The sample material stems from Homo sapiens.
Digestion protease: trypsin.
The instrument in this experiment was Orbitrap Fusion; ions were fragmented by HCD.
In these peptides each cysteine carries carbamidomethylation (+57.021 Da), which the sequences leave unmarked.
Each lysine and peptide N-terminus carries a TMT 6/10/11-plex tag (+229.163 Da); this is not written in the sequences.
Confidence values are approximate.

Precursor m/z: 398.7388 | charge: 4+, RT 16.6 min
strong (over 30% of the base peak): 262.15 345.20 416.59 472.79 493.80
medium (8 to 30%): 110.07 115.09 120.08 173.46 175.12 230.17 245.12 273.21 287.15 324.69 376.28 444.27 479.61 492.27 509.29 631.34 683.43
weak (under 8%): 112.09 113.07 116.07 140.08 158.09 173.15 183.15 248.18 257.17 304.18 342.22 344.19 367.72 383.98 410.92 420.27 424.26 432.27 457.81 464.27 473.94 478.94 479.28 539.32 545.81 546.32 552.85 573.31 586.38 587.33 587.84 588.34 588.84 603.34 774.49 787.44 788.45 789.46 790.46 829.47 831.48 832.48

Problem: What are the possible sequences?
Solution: DFRPLKDSR
Reliability: confident, 99%

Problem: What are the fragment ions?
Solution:
m/z 175.12: y1
m/z 262.15: y2
m/z 367.72: y4²⁺
m/z 424.26: y5²⁺
m/z 472.79: y6²⁺
m/z 416.59: y8³⁺
m/z 345.20: b1
m/z 492.27: b2
m/z 324.69: b3²⁺
m/z 444.27: b7³⁺
m/z 158.09: y1-NH3
m/z 245.12: y2-NH3
m/z 631.34: b3-NH3
m/z 464.27: a2
m/z 304.18: internal-FR
m/z 586.38: internal-LKD
m/z 683.43: internal-PLKD
m/z 112.09: imm(R-NH3)
m/z 120.08: imm(F)
m/z 230.17: whole tag

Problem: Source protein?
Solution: Cell adhesion molecule 1 (CADM1, Q9BY67), residues 88 to 96.